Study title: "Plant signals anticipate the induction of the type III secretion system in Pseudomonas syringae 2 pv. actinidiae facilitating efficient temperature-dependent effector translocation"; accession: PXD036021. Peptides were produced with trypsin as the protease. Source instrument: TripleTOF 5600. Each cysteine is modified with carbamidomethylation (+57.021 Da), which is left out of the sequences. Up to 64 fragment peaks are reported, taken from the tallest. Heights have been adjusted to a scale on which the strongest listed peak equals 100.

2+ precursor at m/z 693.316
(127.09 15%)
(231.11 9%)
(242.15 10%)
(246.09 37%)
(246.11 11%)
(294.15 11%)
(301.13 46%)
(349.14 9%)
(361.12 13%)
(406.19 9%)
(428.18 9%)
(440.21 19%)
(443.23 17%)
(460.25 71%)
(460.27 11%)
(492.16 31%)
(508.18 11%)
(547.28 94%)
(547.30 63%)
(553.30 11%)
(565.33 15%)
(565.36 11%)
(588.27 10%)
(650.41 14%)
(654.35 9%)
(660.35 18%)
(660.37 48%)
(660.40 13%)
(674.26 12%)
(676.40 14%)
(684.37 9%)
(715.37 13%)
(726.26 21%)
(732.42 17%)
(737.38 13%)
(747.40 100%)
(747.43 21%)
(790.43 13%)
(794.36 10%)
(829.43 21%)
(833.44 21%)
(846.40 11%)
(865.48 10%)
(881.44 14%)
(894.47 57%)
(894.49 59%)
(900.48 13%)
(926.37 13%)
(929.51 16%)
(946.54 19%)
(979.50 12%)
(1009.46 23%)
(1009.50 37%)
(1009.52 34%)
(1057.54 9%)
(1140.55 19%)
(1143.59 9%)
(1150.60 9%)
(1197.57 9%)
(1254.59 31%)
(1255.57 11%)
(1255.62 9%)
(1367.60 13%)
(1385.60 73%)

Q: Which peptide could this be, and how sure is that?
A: MGGMDFSISPSTR - 0.99

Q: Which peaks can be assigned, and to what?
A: 246.09 [b3], 361.12 [internal GGMD], 443.23 [y4-NH3], 460.25 [y4], 492.16 [b5], 547.28 [y5], 660.37 [y6], 726.26 [b7], 747.40 [y7], 894.47 [y8], 926.37 [b9], 1009.50 [y9], 1140.55 [y10], 1197.57 [y11], 1254.59 [y12]

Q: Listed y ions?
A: y4, y5, y6, y7, y8, y9, y10, y11 and y12.

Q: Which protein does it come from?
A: DUF541 domain-containing protein (GIV53_03875, A0A9Q4A1H5), residues 136 to 148 (other genes whose proteins hold it: 5).

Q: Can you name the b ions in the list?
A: b3, b5, b7 and b9.